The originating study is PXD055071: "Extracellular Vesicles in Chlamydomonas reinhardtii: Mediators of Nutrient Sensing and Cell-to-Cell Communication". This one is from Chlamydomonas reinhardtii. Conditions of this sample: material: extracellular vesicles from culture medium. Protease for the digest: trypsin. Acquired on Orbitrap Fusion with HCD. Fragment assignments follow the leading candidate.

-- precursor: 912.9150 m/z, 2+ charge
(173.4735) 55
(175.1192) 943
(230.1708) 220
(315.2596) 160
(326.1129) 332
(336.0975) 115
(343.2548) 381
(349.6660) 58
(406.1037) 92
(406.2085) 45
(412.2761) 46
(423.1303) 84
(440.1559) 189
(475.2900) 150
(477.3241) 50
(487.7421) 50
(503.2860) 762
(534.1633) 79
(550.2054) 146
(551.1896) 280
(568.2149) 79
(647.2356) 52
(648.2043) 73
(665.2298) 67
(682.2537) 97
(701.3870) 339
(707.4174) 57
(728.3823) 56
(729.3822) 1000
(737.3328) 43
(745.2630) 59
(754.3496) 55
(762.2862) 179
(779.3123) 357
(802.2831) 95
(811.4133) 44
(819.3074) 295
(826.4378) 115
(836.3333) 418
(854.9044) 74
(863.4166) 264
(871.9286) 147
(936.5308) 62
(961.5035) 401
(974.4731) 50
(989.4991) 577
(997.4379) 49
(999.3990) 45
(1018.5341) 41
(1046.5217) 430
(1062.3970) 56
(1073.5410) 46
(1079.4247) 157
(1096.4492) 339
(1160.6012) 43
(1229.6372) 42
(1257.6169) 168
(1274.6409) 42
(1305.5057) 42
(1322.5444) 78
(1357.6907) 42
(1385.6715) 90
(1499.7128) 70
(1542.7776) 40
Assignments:
m/z 729.38: b4
m/z 175.12: y1
m/z 503.29: b2
m/z 989.50: b6
m/z 1046.52: b7
m/z 836.33: y7
m/z 961.50: a6
m/z 343.25: b1
m/z 779.31: y6
m/z 1096.45: y9
m/z 701.39: a4
m/z 326.11: y2
m/z 819.31: y7-NH3
m/z 551.19: y4-NH3
m/z 230.17: whole tag
m/z 440.16: y3
m/z 762.29: y6-NH3
m/z 1257.62: b9
m/z 315.26: a1
m/z 1079.42: y9-NH3
m/z 475.29: a2
m/z 550.21: y4-H2O
m/z 826.44: b5
m/z 682.25: y5
m/z 1385.67: b10
m/z 423.13: y3-NH3
m/z 568.21: y4
m/z 1322.54: y11
m/z 1499.71: b11
m/z 665.23: y5-NH3
m/z 999.40: y8
Match: (tmt)-LC(cam)PEPYGPNQNC(triox)R - 0.90
Modifications: a TMT 6/10/11-plex tag on the N-terminus, carbamidomethylation on C2 and trioxidation on C12; Chemical formula: C72[13C]4H118N21[15N]O26S2; Precursor mass error: +1.1 ppm; Explained intensity: 81%; Cleavages seen: 11 of 12; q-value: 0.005; Taxon: Chlamydomonas reinhardtii; Stretches of unproven order: P3-E4